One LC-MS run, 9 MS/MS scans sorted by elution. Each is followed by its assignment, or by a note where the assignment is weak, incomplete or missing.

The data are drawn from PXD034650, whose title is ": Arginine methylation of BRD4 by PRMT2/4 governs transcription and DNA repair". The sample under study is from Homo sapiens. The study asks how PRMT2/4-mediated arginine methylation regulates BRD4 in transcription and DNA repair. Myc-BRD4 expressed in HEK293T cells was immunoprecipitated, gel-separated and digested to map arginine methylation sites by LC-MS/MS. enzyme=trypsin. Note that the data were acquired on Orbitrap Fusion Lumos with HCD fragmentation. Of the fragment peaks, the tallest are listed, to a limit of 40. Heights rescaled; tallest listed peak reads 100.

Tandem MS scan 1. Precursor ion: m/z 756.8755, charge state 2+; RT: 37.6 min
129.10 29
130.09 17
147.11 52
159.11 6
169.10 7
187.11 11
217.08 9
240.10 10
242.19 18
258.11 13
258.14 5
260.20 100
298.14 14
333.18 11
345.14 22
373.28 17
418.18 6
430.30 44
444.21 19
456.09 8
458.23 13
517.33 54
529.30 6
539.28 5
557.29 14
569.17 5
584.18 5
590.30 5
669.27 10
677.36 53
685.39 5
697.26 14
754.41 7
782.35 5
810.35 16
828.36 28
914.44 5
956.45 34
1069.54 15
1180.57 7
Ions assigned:
- 147.11: y1
- 260.20: y2
- 373.28: y3
- 430.30: y4
- 517.33: y5
- 677.36: y6
- 828.36: y7
- 956.45: y8
- 1069.54: y9
- 187.11: b2
- 444.21: b4
- 557.29: b5
- 685.39: b6
- 129.10: y1-H2O
- 130.09: y1-NH3
- 242.19: y2-H2O
- 810.35: y7-H2O
- 1180.57: y10-NH3
- 590.30: y10-H2O^2
- 169.10: b2-H2O
- 298.14: b3-H2O
- 539.28: b5-H2O
- 159.11: a2
- 529.30: a5
- 217.08: internal SE
- 240.10: internal EQ-H2O
- 258.11: internal EQ
- 258.14: internal SGI
- 345.14: internal SEQ
- 418.18: internal C(+57.02)SGI
- 456.09: internal C(+47.98)C(+57.02)SG
- 458.23: internal SEQL
Hits:
1) VSEQLKC(+47.98)C(+57.02)SGILK - high
PTMs: trioxidation on C7 and carbamidomethylation on C8
Theoretical neutral mass: 1511.7324 Da

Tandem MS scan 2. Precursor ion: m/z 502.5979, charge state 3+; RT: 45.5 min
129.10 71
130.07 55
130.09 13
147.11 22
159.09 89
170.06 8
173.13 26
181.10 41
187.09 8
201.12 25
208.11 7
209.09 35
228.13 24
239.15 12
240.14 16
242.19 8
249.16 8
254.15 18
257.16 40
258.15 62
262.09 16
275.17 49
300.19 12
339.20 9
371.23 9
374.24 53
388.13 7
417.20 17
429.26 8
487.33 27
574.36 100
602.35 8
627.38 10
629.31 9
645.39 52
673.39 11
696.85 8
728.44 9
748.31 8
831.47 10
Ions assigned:
- 147.11: y1
- 275.17: y2
- 374.24: y3
- 487.33: y4
- 574.36: y5
- 645.39: y6
- 831.47: y7
- 696.85: y12^2
- 242.19: b2
- 129.10: y1-H2O
- 130.09: y1-NH3
- 257.16: y2-H2O
- 258.15: y2-NH3
- 627.38: y6-H2O
- 339.20: b3-NH3
- 173.13: internal SL-CO
- 201.12: internal SL
- 228.13: internal VQ
- 262.09: internal NM(+15.99)
- 300.19: internal SLV
- 371.23: internal ASLV
- 159.09: Imm-W
Hits:
1) IKNM(+15.99)GS(+27.99)WASLVQK - moderate

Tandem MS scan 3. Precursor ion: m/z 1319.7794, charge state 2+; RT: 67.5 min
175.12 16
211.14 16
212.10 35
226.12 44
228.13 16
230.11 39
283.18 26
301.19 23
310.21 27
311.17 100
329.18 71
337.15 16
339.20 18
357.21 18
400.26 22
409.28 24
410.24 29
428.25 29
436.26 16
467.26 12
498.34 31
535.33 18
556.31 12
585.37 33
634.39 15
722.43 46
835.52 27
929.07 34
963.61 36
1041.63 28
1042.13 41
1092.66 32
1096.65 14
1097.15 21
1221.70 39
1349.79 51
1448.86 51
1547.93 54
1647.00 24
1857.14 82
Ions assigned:
- 175.12: y1
- 498.34: y4
- 585.37: y5
- 722.43: y6
- 835.52: y7
- 963.61: y8
- 1092.66: y9
- 1221.70: y10
- 1349.79: y11
- 1448.86: y12
- 1547.93: y13
- 1647.00: y14
- 1857.14: y16
- 929.07: y16^2
- 1041.63: y18^2
- 230.11: b3
- 329.18: b4
- 428.25: b5
- 556.31: b6
- 1096.65: y19-H2O^2
- 1097.15: y19-NH3^2
- 212.10: b3-H2O
- 311.17: b4-H2O
- 410.24: b5-H2O
- 301.19: a4
- 400.26: a5
- 211.14: internal PL
- 226.12: internal QP
- 228.13: internal VQ
- 310.21: internal PLV
- 339.20: internal QPL
- 357.21: internal VKE
- 409.28: internal PLVV
- 436.26: internal PQPL
- 535.33: internal PQPLV
- 634.39: internal PQPLVV
- 1042.13: y18^2 M+1
Hits:
1) AASVVQPQPLVVVKEEKIHSPIIR selected as M+1 - very high
PTMs: none
Theoretical neutral mass: 2636.5378 Da

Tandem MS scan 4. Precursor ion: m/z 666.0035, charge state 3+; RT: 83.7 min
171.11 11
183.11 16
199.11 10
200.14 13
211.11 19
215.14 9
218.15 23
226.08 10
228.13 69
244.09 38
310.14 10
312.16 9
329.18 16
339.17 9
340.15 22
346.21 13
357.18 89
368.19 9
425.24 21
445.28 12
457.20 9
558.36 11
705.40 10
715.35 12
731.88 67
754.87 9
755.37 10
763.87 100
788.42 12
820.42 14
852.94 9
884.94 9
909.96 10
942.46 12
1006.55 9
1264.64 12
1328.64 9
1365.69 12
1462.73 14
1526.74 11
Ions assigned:
- 218.15: y2
- 346.21: y3
- 445.28: y4
- 558.36: y5
- 705.40: y6
- 1328.64: y11
- 715.35: y12^2
- 1526.74: y13
- 763.87: y13^2
- 820.42: y14^2
- 884.94: y15^2
- 228.13: b2
- 357.18: b3
- 1006.55: y9-CH4SO
- 1264.64: y11-CH4SO
- 1365.69: y12-CH4SO
- 1462.73: y13-CH4SO
- 731.88: y13-CH4SO^2
- 754.87: y13-H2O^2
- 755.37: y13-NH3^2
- 788.42: y14-CH4SO^2
- 852.94: y15-CH4SO^2
- 211.11: b2-NH3
- 339.17: b3-H2O
- 340.15: b3-NH3
- 200.14: a2
- 329.18: a3
- 171.11: internal PT-CO
- 199.11: internal PT
- 226.08: internal NE-H2O
- 244.09: internal NE
- 457.20: internal PTEE
Hits:
1) INELPTEETEIM(+15.99)IVQAK plus a sodium ion in place of a proton (+21.982 Da), site not determined - high

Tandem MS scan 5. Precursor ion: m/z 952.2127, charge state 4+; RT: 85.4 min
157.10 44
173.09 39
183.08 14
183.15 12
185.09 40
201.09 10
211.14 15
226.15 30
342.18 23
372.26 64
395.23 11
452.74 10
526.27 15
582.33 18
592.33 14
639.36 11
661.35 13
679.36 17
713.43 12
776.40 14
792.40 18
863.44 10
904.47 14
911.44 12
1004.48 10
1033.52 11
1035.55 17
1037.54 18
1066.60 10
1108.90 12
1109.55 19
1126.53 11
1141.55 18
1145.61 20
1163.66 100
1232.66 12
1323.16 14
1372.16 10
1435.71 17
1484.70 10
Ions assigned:
- 372.26: y3
- 713.43: y6
- 1066.60: y9
- 1163.66: y10
- 582.33: y10^2
- 1372.16: y23^2
- 201.09: b2
- 1004.48: y17-NH3^2
- 1037.54: y18-H3PO4^2
- 1141.55: y19-H2O^2
- 1323.16: y23-H3PO4^2
- 183.08: b2-H2O
- 173.09: a2
- 157.10: internal PS-CO
- 183.15: internal PL-CO
- 185.09: internal PS
- 211.14: internal PL
- 226.15: internal PK
- 342.18: internal PLM
- 395.23: internal PSPL
- 526.27: internal PSPLM
- 592.33: internal PLMIH
- 639.36: internal PSPLMI
- 679.36: internal PLMIHS
Hits:
1) EAPSPLMIHSPQMSQFQSLTHQS(+79.97)PPQQNVQPKK - moderate
2) EAPSPLMIHSPQMSQFQS(+79.97)LTHQSPPQQNVQPKK - very low
3) EAPSPLMIHSPQMSQFQSLT(+79.97)HQSPPQQNVQPKK - very low
Same sequence; the site is what is uncertain.

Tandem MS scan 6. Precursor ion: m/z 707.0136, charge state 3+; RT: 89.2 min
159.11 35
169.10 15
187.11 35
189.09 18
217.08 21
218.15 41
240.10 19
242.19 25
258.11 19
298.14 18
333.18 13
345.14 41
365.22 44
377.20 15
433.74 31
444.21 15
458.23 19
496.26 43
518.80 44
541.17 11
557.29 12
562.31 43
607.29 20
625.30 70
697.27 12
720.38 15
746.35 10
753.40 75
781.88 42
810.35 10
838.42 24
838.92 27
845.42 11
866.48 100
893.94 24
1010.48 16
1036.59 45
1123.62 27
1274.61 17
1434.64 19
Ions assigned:
- 218.15: y2
- 365.22: y3
- 496.26: y4
- 625.30: y5
- 753.40: y6
- 377.20: y6^2
- 866.48: y7
- 433.74: y7^2
- 1036.59: y9
- 518.80: y9^2
- 1123.62: y10
- 562.31: y10^2
- 1274.61: y11
- 1434.64: y12
- 781.88: y13^2
- 838.42: y14^2
- 1010.48: y17^2
- 187.11: b2
- 444.21: b4
- 557.29: b5
- 845.42: b7
- 607.29: y5-H2O
- 893.94: y15-NH3^2
- 169.10: b2-H2O
- 298.14: b3-H2O
- 159.11: a2
- 189.09: internal SE-CO
- 217.08: internal SE
- 240.10: internal EQ-H2O
- 242.19: internal LK
- 258.11: internal EQ
- 345.14: internal SEQ
- 458.23: internal SEQL
- 838.92: y14^2 M+1
Hits:
1) VSEQLKC(+57.02)C(+47.98)SGILKEMFAK - high
PTMs: carbamidomethylation on C7 and trioxidation on C8
Theoretical neutral mass: 2118.0159 Da

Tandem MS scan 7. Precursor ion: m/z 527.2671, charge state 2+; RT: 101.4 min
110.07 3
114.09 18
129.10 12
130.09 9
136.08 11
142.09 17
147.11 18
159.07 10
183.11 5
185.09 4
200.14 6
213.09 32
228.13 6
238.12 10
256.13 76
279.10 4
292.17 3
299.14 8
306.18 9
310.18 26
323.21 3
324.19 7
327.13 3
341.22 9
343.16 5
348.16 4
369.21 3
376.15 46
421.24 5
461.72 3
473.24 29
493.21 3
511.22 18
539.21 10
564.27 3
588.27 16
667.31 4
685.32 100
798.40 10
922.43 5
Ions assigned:
- 147.11: y1
- 310.18: y2
- 473.24: y3
- 588.27: y4
- 685.32: y5
- 343.16: y5^2
- 798.40: y6
- 142.09: b1
- 256.13: b2
- 369.21: b3
- 129.10: y1-H2O
- 130.09: y1-NH3
- 292.17: y2-H2O
- 667.31: y5-H2O
- 238.12: b2-H2O
- 564.27: b5-NH3
- 114.09: a1
- 228.13: a2
- 341.22: a3
- 185.09: internal PD-CO
- 213.09: internal PD
- 279.10: internal DY
- 299.14: internal YY-CO
- 327.13: internal YY
- 376.15: internal PDY
- 539.21: internal PDYY
- 136.08: Imm-Y
Hits:
1) (+27.99)-LNLPDYYK - high
PTMs: formylation on the N-terminus
Theoretical neutral mass: 1052.5179 Da

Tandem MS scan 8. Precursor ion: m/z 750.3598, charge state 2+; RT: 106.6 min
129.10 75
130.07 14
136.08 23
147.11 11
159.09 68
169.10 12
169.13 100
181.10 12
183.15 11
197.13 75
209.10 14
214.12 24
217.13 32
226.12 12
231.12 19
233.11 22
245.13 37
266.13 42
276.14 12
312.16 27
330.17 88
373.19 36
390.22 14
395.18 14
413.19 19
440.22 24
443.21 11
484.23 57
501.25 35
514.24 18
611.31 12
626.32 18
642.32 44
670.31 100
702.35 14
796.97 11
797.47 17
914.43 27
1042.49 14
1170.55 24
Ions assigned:
- 233.11: y2
- 330.17: y3
- 266.13: b2
- 413.19: b3
- 484.23: b4
- 670.31: b5
- 914.43: b7
- 1042.49: b8
- 1170.55: b9
- 312.16: y3-H2O
- 440.22: y4-H2O
- 395.18: b3-H2O
- 642.32: a5
- 169.13: internal PV-CO
- 197.13: internal PV
- 217.13: internal PF-CO
- 226.12: internal QP
- 245.13: internal PF
- 276.14: internal QF
- 373.19: internal PFQ
- 501.25: internal PFQQ
- 159.09: Imm-W
Hits:
1) HQFAWPFQQPVD - very high
PTMs: none
Theoretical neutral mass: 1498.6993 Da

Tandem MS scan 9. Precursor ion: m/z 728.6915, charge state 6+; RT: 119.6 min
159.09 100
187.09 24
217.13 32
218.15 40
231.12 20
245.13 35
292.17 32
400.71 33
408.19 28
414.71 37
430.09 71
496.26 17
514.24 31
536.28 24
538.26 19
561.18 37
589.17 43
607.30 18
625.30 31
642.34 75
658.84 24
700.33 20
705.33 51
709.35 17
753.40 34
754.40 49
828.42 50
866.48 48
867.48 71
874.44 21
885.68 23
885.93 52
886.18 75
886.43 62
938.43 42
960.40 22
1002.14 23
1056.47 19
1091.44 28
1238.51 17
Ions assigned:
- 938.43: y8
- 658.84: y11^2
- 1002.14: y26^3
- 642.34: b6
- 828.42: b7
- 414.71: b7^2
- 874.44: y8-CH4SO
- 625.30: b6-NH3
- 408.19: internal PFY
- 159.09: Imm-W
Hits:
1) KHAAYAWPFYKPVDVEALGLHDYC(+47.98)DIIKHPMDM(+15.99)STIK - very low
2) KHAAYAWPFYKPVDVEALGLHDYC(+47.98)DIIKHPM(+15.99)DMSTIK - very low
Same sequence; the site is what is uncertain.